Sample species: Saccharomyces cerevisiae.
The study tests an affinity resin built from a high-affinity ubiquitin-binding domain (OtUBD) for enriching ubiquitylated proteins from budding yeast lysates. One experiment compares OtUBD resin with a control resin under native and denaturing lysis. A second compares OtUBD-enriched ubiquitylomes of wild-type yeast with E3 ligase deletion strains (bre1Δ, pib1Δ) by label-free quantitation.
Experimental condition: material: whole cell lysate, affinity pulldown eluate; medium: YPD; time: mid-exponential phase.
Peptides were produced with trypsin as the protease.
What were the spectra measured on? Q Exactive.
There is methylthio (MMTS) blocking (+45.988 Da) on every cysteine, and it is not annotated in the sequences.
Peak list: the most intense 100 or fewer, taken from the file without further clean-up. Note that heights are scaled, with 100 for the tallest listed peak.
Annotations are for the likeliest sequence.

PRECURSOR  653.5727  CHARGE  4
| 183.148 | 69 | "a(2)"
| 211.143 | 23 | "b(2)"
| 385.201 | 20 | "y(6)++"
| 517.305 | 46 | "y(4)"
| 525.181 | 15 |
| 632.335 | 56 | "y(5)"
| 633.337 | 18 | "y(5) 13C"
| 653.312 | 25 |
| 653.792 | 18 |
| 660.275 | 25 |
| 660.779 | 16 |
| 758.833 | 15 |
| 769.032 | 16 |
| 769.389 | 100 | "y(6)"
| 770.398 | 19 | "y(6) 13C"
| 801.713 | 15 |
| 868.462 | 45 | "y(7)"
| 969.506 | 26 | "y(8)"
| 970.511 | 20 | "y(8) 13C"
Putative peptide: LPPPGIQDDHSEENLTVHDTLQR, probability 90%
Elemental formula: C111H175N33O40
Monoisotopic mass: 2610.2674 Da
Error: -2.2 ppm
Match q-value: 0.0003
Observed mass: 2610.262 Da